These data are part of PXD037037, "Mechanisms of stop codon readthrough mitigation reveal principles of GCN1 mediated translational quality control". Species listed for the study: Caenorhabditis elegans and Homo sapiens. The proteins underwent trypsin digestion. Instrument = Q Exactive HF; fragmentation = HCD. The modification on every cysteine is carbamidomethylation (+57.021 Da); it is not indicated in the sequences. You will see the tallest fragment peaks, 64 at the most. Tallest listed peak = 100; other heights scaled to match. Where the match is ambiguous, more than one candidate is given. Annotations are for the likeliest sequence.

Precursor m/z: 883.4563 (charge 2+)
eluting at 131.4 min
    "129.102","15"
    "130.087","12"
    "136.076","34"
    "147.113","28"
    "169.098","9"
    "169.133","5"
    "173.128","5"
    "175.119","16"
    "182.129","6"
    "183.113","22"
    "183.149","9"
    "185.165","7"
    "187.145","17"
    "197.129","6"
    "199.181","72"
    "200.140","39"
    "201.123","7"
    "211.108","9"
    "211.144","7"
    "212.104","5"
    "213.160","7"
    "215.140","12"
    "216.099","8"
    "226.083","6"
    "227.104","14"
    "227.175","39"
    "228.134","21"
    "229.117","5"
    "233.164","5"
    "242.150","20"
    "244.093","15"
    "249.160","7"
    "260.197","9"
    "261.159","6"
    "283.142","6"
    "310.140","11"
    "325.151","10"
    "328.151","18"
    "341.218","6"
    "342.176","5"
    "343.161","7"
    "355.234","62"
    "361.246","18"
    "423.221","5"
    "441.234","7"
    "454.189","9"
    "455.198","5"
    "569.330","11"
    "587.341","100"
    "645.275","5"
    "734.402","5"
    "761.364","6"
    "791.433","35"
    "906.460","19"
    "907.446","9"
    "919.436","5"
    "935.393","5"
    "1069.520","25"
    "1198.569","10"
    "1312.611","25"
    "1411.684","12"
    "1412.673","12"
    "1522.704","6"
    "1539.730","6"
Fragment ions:
m/z 129.102: y1-H2O
m/z 130.087: y1-NH3
m/z 136.076: imm(Y)
m/z 147.113: y1
m/z 187.145: internal TL-CO
m/z 197.129: internal TL-H2O
m/z 199.181: a2
m/z 200.140: internal QV-CO
m/z 215.140: internal TL
m/z 216.099: internal NE-CO
m/z 226.083: internal NE-H2O
m/z 227.104: internal PE
m/z 227.175: b2
m/z 228.134: internal QV
m/z 242.150: internal IQ
m/z 244.093: internal NE
m/z 260.197: y2
m/z 310.140: internal PET-H2O
m/z 325.151: internal VNE-H2O
m/z 328.151: internal PET
m/z 341.218: internal IQV
m/z 342.176: internal QVN
m/z 343.161: internal VNE
m/z 355.234: b3
m/z 361.246: y3
m/z 441.234: internal PETL
m/z 569.330: y5-H2O
m/z 587.341: y5
m/z 734.402: y6
m/z 761.364: y13-H2O(2+)
m/z 791.433: y7
m/z 906.460: y8
m/z 1069.520: y9
m/z 1198.569: y10
m/z 1312.611: y11
m/z 1411.684: y12
m/z 1522.704: y13-NH3
m/z 1539.730: y13
Best hit: LIQVNEYDGFPETLK (99%)
Modifications: none
Error: +2.6 ppm
Protein's organism: Caenorhabditis elegans
Neutral mass: 1764.898 Da
Residues the ladder does not order: P11-E12